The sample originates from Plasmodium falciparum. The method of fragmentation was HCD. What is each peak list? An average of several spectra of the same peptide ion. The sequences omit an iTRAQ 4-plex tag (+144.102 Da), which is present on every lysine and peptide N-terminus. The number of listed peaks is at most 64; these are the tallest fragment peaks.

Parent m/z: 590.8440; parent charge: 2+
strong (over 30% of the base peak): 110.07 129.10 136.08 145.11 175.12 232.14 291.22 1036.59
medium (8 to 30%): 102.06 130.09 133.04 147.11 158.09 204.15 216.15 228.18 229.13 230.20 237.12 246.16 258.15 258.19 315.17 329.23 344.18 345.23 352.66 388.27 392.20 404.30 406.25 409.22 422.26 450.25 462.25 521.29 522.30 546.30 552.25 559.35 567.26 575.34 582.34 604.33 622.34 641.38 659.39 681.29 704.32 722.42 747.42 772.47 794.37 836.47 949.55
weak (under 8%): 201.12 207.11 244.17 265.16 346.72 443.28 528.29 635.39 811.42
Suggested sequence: SINSLIYAR
Confidence in the match: high, 99%
Mods: only the fixed ones
Monoisotopic mass: 1179.6734 Da
Intensity explained: 36%
Assigned peaks: {"cleaved tag": 145.11, "b1": 232.14, "y1": 175.12, "imm(Y)": 136.08, "y7": 836.47, "y8": 949.55, "a1": 204.15, "y6": 722.42, "b4": 546.30, "b5": 659.39, "y3-NH3": 392.20, "b2": 345.23, "y2": 246.16, "b5-H2O": 641.38, "precursor-NH3(2+)": 582.34, "b6": 772.47, "y3": 409.22, "y4": 522.30, "internal INS": 315.17, "y1-NH3": 158.09, "y2-NH3": 229.13, "b4-H2O": 528.29, "y5": 635.39}